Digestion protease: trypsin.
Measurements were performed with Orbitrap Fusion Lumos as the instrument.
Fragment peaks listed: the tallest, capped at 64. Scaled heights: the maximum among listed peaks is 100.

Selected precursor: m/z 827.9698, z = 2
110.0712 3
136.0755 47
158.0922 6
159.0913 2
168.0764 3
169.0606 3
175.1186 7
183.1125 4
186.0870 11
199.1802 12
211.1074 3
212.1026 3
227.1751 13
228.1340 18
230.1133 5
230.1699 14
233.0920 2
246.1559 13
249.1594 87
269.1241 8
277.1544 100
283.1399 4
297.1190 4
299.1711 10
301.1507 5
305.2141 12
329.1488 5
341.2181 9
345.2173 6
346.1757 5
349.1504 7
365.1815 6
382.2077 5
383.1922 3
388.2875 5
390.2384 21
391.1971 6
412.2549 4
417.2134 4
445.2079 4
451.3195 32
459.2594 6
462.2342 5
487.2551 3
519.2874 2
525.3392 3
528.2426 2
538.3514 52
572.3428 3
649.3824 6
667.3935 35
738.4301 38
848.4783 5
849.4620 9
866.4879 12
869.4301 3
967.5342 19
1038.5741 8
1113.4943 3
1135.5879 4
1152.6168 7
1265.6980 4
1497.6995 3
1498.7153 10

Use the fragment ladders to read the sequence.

With a charge of 2+, the precursor at m/z 827.9698 amounts to 1653.925 Da as a neutral molecule.

y-ion ladder, read starting at the C-terminus, from H2O plus a proton (19.018):
y1 451.3195: +432.3017 = K(+304.21)
y2 538.3514: +87.0319 = S
y3 667.3935: +129.0421 = E
y4 738.4301: +71.0366 = A
y5 866.4879: +128.0578 = Q
y6 967.5342: +101.0463 = T
y7 1038.5741: +71.0399 = A
y8 1152.6168: +114.0427 = N
y9 1265.6980: +113.0812 = L/I
Intact peptide (MH+) less the final y ion: 389.23 = a gap (residues unknown)

b series (read from the N-terminus; start 1.007, a proton):
b2 277.1544: +276.1471 = a gap that fits L/I + Y (order open)
b3 390.2384: +113.0840 = L/I

These steps get as far as <gap 276.1471>LLNATQAESK(tmtpro), leaving the gaps open. Leu and Ile weigh the same, so both are written L.

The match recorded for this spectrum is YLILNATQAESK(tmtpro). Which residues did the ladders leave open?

276.1471: YL, 276.147 by calculation
Whole peptide: calculated 1653.926 Da, measured 1653.925.

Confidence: 99%
Labelled peaks: 136.0755 is imm(Y) | 158.0922 is internal-NA-CO | 186.0870 is internal-NA | 199.1802 is internal-LI-CO | 212.1026 is internal-TQ-H2O | 227.1751 is internal-LI | 228.1340 is internal-LN | 230.1133 is internal-TQ | 249.1594 is a2 | 277.1544 is b2 | 283.1399 is internal-ATQ-H2O | 299.1711 is internal-LNA | 301.1507 is internal-ATQ | 305.2141 is whole tag | 341.2181 is internal-ILN | 390.2384 is b3 | 412.2549 is internal-ILNA | 451.3195 is y1 | 538.3514 is y2 | 649.3824 is y3-H2O | 667.3935 is y3 | 738.4301 is y4 | 848.4783 is y5-H2O | 849.4620 is y5-NH3 | 866.4879 is y5 | 967.5342 is y6 | 1038.5741 is y7 | 1135.5879 is y8-NH3 | 1152.6168 is y8 | 1265.6980 is y9